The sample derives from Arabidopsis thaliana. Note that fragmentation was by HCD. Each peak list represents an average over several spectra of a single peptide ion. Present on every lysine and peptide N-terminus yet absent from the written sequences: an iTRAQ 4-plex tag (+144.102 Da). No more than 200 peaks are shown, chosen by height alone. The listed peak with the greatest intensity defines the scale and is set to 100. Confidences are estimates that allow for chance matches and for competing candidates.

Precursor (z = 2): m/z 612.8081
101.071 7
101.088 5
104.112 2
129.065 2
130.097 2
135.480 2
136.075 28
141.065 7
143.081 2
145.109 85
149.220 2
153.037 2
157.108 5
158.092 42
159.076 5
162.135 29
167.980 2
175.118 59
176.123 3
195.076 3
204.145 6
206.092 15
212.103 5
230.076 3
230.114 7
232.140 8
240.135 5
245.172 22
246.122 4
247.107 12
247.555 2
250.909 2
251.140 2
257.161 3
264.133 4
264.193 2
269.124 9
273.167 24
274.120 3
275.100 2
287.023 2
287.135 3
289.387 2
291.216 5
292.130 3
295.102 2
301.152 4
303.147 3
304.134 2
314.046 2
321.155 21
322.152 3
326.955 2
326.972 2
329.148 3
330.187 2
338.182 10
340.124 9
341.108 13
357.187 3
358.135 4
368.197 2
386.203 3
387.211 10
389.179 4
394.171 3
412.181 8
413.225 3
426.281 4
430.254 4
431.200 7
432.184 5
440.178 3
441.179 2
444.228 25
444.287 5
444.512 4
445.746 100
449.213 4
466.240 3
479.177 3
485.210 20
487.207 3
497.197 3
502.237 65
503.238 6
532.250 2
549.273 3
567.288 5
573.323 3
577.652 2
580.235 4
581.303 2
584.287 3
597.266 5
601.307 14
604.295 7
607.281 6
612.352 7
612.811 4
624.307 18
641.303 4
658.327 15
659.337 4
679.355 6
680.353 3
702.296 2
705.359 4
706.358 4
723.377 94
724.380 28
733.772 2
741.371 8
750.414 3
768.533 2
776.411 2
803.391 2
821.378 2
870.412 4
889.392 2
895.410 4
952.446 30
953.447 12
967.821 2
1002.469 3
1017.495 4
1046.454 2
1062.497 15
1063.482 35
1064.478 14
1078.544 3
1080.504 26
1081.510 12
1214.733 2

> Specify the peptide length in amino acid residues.
It has 10 residues.

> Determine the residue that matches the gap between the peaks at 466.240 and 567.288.
The step is 101.048; threonine (T) has residue mass 101.048 and matches it.

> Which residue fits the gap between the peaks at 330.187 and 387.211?
Here the gap is 57.024, a match for glycine (G) with its residue mass of 57.021.

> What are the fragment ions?
y1 +R = 175.118, y2 +Y = 338.182, y3 +Q = 466.240, y4 +T = 567.288, y5 +G = 624.307, y6 +V = 723.377, y9 +GGD = 952.446, b1 +Q = 273.167, b2 +G = 330.187, b3 +G = 387.211, b4 +D = 502.237, b5 +V = 601.307, b6 +G = 658.327, y1-H2O = 157.108, y1-NH3 = 158.092, y2-NH3 = 321.155, y3-NH3 = 449.213, y4-H2O = 549.273, y5-NH3 = 607.281, y7-NH3 = 821.378, b4-NH3 = 485.210, b6-NH3 = 641.303, b7-H2O = 741.371, b8-NH3 = 870.412, a1 = 245.172, precursor-NH3++ = 604.295, precursor++ = 612.811, internal GT-H2O = 141.065, internal GT = 159.076, internal TQ-H2O = 212.103, internal GGD = 230.076, internal TQ = 230.114, internal QY-CO = 264.133, internal GTQ-H2O = 269.124, internal GTQ = 287.135, internal QY = 292.130, internal GGDV = 329.148, internal VGTQ = 386.203, immonium Q = 101.071, immonium Y = 136.075, whole tag = 145.109, y1 isotope = 176.123, b4 isotope = 503.238, b6 isotope = 659.337, y6 isotope = 724.380, y9 isotope = 953.447

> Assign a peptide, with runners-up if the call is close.
  QGGDVGTQYR | very strong, 99%

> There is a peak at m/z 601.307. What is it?
The ion b5 accounts for m/z 601.307: the first 5 residues (QGGDV), charge 1+.

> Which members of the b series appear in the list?
b1, b2, b3, b4, b5 and b6.

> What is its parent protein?
Peptide methionine sulfoxide reductase A4, chloroplastic (MSR4, P54150), residues 175 to 184.

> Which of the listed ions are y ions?
y1, y2, y3, y4, y5, y6 and y9.